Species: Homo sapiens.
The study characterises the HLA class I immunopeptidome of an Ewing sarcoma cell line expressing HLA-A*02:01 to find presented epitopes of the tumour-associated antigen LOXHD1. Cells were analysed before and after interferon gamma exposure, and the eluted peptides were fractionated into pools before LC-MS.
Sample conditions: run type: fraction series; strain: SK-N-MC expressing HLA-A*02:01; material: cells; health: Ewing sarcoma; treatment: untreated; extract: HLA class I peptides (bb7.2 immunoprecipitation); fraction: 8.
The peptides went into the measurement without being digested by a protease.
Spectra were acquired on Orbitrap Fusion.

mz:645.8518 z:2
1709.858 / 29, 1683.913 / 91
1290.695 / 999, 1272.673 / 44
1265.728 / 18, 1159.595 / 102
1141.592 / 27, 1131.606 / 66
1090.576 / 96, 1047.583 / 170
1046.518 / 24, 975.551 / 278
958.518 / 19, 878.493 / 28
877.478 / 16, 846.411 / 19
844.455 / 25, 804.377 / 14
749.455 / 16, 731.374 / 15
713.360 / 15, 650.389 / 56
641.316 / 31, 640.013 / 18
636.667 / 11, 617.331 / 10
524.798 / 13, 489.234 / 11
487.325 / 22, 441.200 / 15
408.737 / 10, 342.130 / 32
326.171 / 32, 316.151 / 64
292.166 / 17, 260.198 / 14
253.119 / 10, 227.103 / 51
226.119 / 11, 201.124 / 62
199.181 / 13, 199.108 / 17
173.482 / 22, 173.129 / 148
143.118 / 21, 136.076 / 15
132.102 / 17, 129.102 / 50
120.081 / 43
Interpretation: SLDPEVYKNLL, 99%
Mods: none
Intensity explained: 75%
Bond coverage: 8 of 10
Precursor neutral mass: 1289.689 Da
Identified fragments:
ion	m/z
y1	132.102
y4	487.325
y5	650.389
y6	749.455
y7	878.493
y8	975.551
y9	1090.576
b2	201.124
b3	316.151
b6	641.316
b7	804.377
b9	1046.518
b10	1159.595
y8-NH3	958.518
b10-H2O	1141.592
a2	173.129
a10	1131.606
parent	1290.695
int(LDP)	326.171
int(DPE)	342.130
int(DPEV)	441.200
int(PEVY)	489.234
int(PEVYK)	617.331
int(PEVYKN)	731.374
Imm-Y	136.076